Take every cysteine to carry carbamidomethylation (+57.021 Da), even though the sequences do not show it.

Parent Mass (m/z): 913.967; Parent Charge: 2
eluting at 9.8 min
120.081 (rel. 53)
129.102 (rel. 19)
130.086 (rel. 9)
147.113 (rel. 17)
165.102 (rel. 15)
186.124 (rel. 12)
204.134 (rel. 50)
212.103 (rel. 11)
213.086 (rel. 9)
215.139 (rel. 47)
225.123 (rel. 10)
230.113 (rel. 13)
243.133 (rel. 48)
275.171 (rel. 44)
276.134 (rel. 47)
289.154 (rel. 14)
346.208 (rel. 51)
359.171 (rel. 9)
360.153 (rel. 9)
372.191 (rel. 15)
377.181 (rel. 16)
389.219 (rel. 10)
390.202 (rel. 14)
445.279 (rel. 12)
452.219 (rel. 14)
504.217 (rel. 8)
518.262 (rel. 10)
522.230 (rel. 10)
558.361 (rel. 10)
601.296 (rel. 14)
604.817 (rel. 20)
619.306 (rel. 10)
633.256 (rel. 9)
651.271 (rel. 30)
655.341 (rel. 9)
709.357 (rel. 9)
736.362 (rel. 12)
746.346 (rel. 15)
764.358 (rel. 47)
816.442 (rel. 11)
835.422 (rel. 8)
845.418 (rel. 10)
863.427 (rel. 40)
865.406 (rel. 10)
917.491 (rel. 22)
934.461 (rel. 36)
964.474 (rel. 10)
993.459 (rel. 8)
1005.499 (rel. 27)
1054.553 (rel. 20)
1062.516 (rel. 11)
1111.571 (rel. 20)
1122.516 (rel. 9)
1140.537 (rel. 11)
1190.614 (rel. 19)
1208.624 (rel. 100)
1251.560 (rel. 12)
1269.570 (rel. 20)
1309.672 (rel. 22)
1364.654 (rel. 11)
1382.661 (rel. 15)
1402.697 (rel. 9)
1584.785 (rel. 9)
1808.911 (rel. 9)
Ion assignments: 147.113: y1, 204.134: y2, 275.171: y3, 346.208: y4, 445.279: y5, 558.361: y6, 816.442: y8, 917.491: y9, 1054.553: y10, 1111.571: y11, 1208.624: y12, 604.817: y12^2, 1309.672: y13, 655.341: y13^2, 243.133: b2, 390.202: b3, 518.262: b4, 619.306: b5, 1140.537: b10, 1269.570: b11, 1382.661: b12, 129.102: y1-18, 130.086: y1-17, 186.124: y2-18, 1190.614: y12-18, 225.123: b2-18, 372.191: b3-18, 601.296: b5-18, 1122.516: b10-18, 1251.560: b11-18, 1364.654: b12-18, 215.139: a2, 212.103: QT-18 internal, 230.113: QT internal, 276.134: FQ internal, 359.171: FQT-18 internal, 377.181: FQT internal, 389.219: LFQ internal, 522.230: PGHTE internal, 651.271: PGHTEE internal, 120.081: imm. F
Sequence: ELFQTPGHTEELVAAGK - 0.99
Elemental formula: C81H127N21O27
Share of listed intensity explained: 72%
Bond coverage: 15 of 16
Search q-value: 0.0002

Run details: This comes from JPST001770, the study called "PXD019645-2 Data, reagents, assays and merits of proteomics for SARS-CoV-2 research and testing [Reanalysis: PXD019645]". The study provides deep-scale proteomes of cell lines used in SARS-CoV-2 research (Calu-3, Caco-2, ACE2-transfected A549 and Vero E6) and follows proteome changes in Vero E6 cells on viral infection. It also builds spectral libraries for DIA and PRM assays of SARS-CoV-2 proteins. Proteins were proteolysed with trypsin. MS/MS acquired on Orbitrap Fusion Lumos.